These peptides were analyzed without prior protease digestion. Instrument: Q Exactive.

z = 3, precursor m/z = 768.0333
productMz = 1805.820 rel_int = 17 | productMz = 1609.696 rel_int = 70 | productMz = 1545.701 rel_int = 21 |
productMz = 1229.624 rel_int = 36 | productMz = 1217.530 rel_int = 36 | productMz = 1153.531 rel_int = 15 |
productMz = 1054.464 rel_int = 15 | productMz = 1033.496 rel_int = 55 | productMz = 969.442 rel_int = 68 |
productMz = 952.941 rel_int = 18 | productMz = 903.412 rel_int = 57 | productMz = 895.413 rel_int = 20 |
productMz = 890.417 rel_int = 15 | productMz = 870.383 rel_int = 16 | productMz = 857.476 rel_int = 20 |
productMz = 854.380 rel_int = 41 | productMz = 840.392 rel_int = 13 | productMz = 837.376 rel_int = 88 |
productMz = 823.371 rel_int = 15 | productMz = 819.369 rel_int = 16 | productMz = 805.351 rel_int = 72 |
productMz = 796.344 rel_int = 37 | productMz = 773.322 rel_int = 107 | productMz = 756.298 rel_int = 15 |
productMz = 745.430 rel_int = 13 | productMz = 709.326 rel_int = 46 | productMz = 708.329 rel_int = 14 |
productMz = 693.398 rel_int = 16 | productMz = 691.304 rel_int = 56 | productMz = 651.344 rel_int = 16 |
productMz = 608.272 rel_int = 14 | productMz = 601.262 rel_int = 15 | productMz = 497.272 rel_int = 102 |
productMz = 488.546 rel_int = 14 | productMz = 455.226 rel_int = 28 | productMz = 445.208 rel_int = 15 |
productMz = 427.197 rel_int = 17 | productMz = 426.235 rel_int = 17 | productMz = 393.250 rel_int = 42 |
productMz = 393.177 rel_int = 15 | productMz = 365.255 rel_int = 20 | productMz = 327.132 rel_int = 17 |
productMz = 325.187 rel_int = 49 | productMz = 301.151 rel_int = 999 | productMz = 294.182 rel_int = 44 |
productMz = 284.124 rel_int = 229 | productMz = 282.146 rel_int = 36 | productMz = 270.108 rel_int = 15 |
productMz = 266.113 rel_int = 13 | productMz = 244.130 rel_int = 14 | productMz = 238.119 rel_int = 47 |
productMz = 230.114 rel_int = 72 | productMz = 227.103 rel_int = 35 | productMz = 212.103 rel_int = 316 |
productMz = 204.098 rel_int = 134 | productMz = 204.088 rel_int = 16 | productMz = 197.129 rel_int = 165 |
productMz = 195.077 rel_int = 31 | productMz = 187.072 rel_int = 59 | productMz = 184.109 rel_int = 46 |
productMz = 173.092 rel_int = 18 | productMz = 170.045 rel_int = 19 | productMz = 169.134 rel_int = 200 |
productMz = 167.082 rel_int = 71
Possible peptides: {"GPDGKGM(+15.99)NPPSYYTQPVPVPNA": "99%"}
Molecular formula: C102H152N26O33S
Mass error: +1.9 ppm
Share of listed intensity explained: 79%
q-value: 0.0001
Precursor neutral mass: 2301.078 Da
Stretches of unproven order: G1-D3, G6-N8, P10-S11, Y13-Q15, P16-V17, P18-V19, N21-A22
Peaks accounted for: 169.134 is internal PV-CO; 184.109 is internal NP-CO; 187.072 is y2-NH3; 197.129 is internal PV; 204.098 is y2; 212.103 is internal NP; 230.114 is internal TQ; 270.108 is b3; 282.146 is internal PPS; 284.124 is y3-NH3; 294.182 is internal PVP; 301.151 is y3; 325.187 is internal QPV; 327.132 is b4; 393.177 is internal YTQ; 393.250 is internal PVPV; 426.235 is internal TQPV; 445.208 is internal PPSY; 455.226 is b5; 497.272 is y5; 608.272 is internal PPSYY; 693.398 is y7; 709.326 is b8-CH4SO; 756.298 is b8-NH3; 773.322 is b8; 796.344 is b15-H2O++; 805.351 is b15++; 870.383 is b9; 903.412 is b17++; 1054.464 is b11; 1153.531 is b12-CH4SO; 1217.530 is b12; 1545.701 is b15-CH4SO; 1609.696 is b15; 1805.820 is b17